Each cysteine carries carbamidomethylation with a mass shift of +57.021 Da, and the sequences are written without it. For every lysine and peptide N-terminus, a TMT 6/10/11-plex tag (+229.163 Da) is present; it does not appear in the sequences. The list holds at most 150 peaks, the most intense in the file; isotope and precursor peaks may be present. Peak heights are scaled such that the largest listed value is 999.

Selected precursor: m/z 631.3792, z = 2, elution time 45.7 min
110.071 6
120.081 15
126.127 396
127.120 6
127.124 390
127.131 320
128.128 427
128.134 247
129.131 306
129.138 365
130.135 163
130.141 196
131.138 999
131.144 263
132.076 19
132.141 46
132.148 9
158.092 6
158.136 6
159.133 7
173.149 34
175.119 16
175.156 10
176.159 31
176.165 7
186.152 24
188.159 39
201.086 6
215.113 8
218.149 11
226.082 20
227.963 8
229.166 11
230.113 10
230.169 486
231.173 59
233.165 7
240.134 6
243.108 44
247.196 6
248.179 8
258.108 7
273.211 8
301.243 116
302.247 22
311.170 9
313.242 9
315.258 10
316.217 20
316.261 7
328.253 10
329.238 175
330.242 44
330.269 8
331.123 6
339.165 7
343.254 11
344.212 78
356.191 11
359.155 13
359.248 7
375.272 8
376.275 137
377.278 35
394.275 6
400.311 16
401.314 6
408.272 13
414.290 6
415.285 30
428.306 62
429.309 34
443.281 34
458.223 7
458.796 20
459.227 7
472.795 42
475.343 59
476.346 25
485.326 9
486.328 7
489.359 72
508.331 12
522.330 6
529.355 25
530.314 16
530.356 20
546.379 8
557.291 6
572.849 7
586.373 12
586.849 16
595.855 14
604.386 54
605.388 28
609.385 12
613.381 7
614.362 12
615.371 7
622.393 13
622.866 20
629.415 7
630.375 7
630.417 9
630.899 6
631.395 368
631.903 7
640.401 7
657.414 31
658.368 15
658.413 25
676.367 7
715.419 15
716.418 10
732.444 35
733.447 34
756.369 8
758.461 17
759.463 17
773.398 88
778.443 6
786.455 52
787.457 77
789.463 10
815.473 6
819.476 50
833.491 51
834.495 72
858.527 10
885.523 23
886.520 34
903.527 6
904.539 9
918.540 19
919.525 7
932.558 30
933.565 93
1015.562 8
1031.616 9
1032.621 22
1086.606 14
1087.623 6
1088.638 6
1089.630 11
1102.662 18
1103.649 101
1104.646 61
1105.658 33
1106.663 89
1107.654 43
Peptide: NVSQDLK
Confidence: 99%
Modified residues: only the fixed ones
Formula: C49[13C]8H98N12[15N]2O17
Precursor mass error: -0.4 ppm
Explained intensity: 67%
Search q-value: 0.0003
Observed mass: 1260.744 Da
Order not shown by the fragments: none
Ions assigned:
126.127,tag reporter
127.120,tag reporter
127.124,tag reporter
127.131,tag reporter
128.128,tag reporter
128.134,tag reporter
129.131,tag reporter
129.138,tag reporter
130.135,tag reporter
130.141,tag reporter
131.138,tag reporter
131.144,tag reporter
132.141,tag reporter M+1
132.148,tag reporter M+1
230.169,cleaved tag
231.173,cleaved tag M+1
316.217,a1
331.123,int(SQD)
344.212,b1
359.248,y1-NH3
376.275,y1
377.278,y1 M+1
415.285,a2
443.281,b2
489.359,y2
530.314,b3
586.373,y3-H2O
604.386,y3
605.388,y3 M+1
622.866,parent-NH3++
630.375,a4
658.368,b4
715.419,y4-NH3
716.418,y4-NH3 M+1
732.444,y4
733.447,y4 M+1
756.369,b5-NH3
773.398,b5
819.476,y5
918.540,y6

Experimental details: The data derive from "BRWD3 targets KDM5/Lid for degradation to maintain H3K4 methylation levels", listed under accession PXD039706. Organism(s): Drosophila melanogaster. Experimental condition: material: embryos; time: 18-24 h after egg laying; extract: anti-HA immunoprecipitation; mixed conditions: BRWD3-HA IP and Oregon-R control IP, 3 replicates each. Digestion was done with trypsin. Fragmentation: HCD; instrument: Orbitrap Fusion.